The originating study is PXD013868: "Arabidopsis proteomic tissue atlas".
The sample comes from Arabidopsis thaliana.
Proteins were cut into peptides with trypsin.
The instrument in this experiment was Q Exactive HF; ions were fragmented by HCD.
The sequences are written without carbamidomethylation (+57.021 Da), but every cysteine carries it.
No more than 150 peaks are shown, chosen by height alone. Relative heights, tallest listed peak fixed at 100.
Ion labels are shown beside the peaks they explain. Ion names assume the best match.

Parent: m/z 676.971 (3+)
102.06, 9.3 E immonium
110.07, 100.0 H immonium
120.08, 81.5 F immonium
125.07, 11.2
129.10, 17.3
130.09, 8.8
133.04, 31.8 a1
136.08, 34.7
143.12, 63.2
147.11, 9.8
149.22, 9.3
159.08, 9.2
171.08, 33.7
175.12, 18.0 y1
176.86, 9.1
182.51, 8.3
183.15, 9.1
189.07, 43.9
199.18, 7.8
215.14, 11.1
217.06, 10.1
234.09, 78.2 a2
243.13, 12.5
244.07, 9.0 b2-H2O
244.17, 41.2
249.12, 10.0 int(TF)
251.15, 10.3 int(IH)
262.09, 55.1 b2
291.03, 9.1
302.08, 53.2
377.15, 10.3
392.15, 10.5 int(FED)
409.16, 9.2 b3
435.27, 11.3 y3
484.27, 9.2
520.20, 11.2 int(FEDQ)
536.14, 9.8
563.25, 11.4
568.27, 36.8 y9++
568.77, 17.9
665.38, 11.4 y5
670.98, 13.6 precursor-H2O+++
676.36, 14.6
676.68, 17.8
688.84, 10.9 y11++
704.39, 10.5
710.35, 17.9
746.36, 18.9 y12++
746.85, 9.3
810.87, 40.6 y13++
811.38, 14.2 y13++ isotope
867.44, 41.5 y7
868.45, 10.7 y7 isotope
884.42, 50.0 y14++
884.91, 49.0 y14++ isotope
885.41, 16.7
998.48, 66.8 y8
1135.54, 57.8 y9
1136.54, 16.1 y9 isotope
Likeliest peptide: CTFEDQIHMSDMVFLR
Conf.: near certain, 99%
Molecular formula: C87H133N23O27S3; Theoretical neutral mass: 2027.8903 Da; Bond coverage: 10 of 15; Observed mass: 2027.891 Da; Stretches of unproven order: C1-T2, Q6-I7, S10-D11, M12-V13, F14-L15